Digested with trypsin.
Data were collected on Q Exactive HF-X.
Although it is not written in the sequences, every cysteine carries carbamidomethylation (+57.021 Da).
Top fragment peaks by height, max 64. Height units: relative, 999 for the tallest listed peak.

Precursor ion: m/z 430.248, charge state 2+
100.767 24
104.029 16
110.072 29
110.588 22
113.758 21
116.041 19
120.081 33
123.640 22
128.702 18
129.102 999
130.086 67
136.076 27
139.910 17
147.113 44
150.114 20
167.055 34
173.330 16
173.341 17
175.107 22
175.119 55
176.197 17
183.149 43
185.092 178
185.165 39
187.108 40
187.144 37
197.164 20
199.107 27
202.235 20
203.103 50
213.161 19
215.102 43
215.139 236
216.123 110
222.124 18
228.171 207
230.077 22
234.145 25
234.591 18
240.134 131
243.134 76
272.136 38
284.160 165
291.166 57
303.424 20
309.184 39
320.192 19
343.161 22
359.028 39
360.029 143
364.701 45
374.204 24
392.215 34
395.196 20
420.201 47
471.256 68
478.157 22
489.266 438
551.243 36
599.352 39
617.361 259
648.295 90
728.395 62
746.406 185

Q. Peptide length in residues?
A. It has 8 residues.

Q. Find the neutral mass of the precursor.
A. 858.481 Da = 2 × (m/z − 1.00728).

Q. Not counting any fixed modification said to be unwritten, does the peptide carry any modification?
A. Negative.

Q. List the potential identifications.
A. IEKPTGSK - very high, 99%

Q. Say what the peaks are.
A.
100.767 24 n/a
104.029 16 n/a
110.072 29 n/a
110.588 22 n/a
113.758 21 n/a
116.041 19 n/a
120.081 33 n/a
123.640 22 n/a
128.702 18 n/a
129.102 999 y1-H2O
130.086 67 y1-NH3
136.076 27 n/a
139.910 17 n/a
147.113 44 y1
150.114 20 n/a
167.055 34 n/a
173.330 16 n/a
173.341 17 n/a
175.107 22 n/a
175.119 55 n/a
176.197 17 n/a
183.149 43 n/a
185.092 178 n/a
185.165 39 n/a
187.108 40 n/a
187.144 37 n/a
197.164 20 n/a
199.107 27 n/a
202.235 20 n/a
203.103 50 n/a
213.161 19 n/a
215.102 43 n/a
215.139 236 a2
216.123 110 n/a
222.124 18 n/a
228.171 207 n/a
230.077 22 n/a
234.145 25 y2
234.591 18 n/a
240.134 131 n/a
243.134 76 b2
272.136 38 n/a
284.160 165 n/a
291.166 57 y3
303.424 20 n/a
309.184 39 y6^2
320.192 19 n/a
343.161 22 internal PTGS
359.028 39 n/a
360.029 143 n/a
364.701 45 y7-H2O^2
374.204 24 y4-H2O
392.215 34 y4
395.196 20 n/a
420.201 47 n/a
471.256 68 y5-H2O
478.157 22 n/a
489.266 438 y5
551.243 36 n/a
599.352 39 y6-H2O
617.361 259 y6
648.295 90 n/a
728.395 62 y7-H2O
746.406 185 y7

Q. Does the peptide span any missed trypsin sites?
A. Count: 0.

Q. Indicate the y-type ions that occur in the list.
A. y1, y2, y3, y4, y5, y6 and y7.